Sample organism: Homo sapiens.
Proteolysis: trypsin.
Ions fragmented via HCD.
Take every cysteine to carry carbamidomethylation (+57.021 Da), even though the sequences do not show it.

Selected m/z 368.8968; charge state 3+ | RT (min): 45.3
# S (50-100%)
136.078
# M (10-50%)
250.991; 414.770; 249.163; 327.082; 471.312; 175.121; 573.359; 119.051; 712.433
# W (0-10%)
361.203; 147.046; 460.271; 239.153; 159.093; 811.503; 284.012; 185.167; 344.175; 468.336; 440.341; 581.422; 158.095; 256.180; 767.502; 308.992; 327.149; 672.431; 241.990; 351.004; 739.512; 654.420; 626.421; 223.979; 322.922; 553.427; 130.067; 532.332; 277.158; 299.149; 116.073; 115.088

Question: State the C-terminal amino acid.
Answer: It is arginine (R).

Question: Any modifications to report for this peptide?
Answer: No modification to report.

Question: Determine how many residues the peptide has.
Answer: 8 residues long.

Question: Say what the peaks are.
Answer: 175.121 y1 +R, 361.203 y2 +W, 460.271 y3 +V, 573.359 y4 +L, 414.770 y6++ +VR, 471.312 y7++ +I, 277.158 b2 +YI, 532.332 b4 +VR, 158.095 y1-NH3, 344.175 y2-NH3, 712.433 y5-NH3, 811.503 y6-NH3, 249.163 a2, 256.180 VR internal, 468.336 VRLV internal, 136.078 immonium Y, 159.093 immonium W

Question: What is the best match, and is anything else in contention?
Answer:
1. YIVRLVWR (0.99)